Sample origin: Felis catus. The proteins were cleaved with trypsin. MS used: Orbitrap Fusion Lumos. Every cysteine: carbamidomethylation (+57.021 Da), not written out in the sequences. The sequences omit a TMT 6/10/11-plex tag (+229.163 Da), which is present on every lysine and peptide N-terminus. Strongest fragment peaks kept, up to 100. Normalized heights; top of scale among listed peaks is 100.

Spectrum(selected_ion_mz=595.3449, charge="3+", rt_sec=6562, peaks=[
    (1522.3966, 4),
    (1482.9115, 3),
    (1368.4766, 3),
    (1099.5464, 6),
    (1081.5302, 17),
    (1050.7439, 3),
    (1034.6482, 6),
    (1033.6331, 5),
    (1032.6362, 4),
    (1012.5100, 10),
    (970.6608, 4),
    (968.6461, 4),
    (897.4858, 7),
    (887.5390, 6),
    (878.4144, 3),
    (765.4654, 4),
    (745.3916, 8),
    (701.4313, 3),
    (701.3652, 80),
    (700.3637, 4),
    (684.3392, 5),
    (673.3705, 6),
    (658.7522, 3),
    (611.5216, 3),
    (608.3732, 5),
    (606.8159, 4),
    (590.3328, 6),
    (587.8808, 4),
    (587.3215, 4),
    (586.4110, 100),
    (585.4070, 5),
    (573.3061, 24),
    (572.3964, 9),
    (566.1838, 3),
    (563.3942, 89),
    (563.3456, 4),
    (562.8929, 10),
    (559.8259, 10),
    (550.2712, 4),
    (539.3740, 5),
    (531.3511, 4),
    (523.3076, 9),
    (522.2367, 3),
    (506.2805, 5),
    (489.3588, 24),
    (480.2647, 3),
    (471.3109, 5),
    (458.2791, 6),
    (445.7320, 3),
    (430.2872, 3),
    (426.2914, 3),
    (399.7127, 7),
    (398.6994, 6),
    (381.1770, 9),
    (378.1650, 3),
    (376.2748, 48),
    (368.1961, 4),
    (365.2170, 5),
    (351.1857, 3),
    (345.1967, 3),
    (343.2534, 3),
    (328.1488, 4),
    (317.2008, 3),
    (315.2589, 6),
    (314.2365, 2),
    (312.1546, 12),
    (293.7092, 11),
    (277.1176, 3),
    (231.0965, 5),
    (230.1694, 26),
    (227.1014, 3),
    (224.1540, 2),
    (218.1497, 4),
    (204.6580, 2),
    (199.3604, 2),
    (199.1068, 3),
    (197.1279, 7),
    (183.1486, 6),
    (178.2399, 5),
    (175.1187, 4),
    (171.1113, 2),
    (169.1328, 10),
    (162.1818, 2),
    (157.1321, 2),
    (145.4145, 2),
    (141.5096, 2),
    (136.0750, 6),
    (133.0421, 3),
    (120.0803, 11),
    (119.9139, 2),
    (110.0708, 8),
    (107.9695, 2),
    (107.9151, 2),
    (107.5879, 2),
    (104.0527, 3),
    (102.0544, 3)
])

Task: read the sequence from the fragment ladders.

Precursor m/z 595.3449, charge 3+, neutral mass 1783.013 Da.

The y ladder begins at 19.018 (water plus a proton) and is read from the C-terminus:
y1 376.2748: +357.2570 = K(+229.16)
y2 489.3588: +113.0840 = L/I
y3 586.4110: +97.0522 = P
y ion 887.5390: +301.1280 = an unread stretch
Taking the last y ion from MH+ leaves 896.48 = an unread stretch

Here is the b series, read from the N-terminus and starting from a proton (1.007):
b1 345.1967: +344.1894 = D with the terminal +229.16
b2 458.2791: +113.0824 = L/I
b3 573.3061: +115.0270 = D
b4 701.3652: +128.0591 = Q
b6 897.4858: +196.1206 = possibly P + V
b7 1012.5100: +115.0242 = D
b8 1099.5464: +87.0364 = S

Joining the ladders at b 1099.5464 and y 586.4110: 99.07 = V

That gives DLDQ<196.1206>DSVPLK; these steps do not settle the rest. Mass does not tell L from I, so L stands for either.

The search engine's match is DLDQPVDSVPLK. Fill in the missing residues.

196.1206 Da is PV, whose residues add up to 196.121.
Total: 1783.013 Da calculated, 1783.013 Da from the precursor.

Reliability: 0.99
Assigned peaks:
169.1328  internal-PV-CO
197.1279  internal-PV
230.1694  intact tag
293.7092  y3(2+)
312.1546  internal-PVD
317.2008  a1
345.1967  b1
376.2748  y1
430.2872  a2
458.2791  b2
489.3588  y2
573.3061  b3
586.4110  y3
673.3705  a4
684.3392  b4-NH3
701.3652  b4
887.5390  y6
897.4858  b6
1012.5100  b7
1081.5302  b8-H2O
1099.5464  b8